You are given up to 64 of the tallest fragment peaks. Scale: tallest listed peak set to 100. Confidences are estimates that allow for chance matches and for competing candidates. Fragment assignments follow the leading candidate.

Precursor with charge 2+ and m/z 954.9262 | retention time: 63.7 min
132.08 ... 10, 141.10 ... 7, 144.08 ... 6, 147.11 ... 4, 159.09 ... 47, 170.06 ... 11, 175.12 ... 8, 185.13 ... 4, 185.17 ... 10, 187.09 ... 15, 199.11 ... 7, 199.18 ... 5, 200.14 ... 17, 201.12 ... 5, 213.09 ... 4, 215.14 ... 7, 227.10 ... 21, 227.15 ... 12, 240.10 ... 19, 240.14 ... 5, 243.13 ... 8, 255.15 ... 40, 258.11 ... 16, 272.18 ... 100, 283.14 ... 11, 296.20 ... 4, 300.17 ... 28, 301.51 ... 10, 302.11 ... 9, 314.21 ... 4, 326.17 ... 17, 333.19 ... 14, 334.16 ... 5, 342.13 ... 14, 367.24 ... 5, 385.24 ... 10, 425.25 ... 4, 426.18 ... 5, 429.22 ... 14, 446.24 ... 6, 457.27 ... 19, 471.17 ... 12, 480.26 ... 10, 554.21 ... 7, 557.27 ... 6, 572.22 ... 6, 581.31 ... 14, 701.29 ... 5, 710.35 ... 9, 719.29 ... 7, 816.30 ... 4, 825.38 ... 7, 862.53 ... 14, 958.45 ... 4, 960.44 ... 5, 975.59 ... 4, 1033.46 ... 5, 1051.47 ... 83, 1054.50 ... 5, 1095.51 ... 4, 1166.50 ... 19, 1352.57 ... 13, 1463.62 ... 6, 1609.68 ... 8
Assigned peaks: 147.11 -> y(1)+, 159.09 -> W immonium, 199.11 -> int PE-CO, 213.09 -> int DP, 215.14 -> int IE-CO, 227.10 -> int PE, 240.10 -> int EQ-H2O, 243.13 -> int IE, 258.11 -> int EQ, 272.18 -> a(2)+, 300.17 -> b(2)+, 302.11 -> int WD, 333.19 -> y(2)+, 334.16 -> int FW, 342.13 -> int DPE, 429.22 -> b(3)+, 471.17 -> int PEDE, 480.26 -> y(3)+, 557.27 -> b(4)+, 572.22 -> int PEDET, 581.31 -> y(4)+, 710.35 -> y(5)+, 719.29 -> int PEDETF, 825.38 -> y(6)+, 1033.46 -> y(8)-H2O+, 1051.47 -> y(8)+, 1166.50 -> y(9)+, 1352.57 -> y(10)+, 1463.62 -> y(11)-NH3+, 1609.68 -> y(12)+
Sequence: WIEQWDPEDETFWK
Assignment confidence: secure, 99%
Chemical formula: C91H117N19O27
Precursor mass error: +0.6 ppm
Share of listed intensity explained: 63%
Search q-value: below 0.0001
Observed mass: 1907.838 Da

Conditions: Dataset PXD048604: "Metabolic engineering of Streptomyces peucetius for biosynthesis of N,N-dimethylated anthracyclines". Source species: Streptomyces peucetius subsp. caesius. Digestion: trypsin. Spectra were recorded on Q Exactive HF using HCD fragmentation.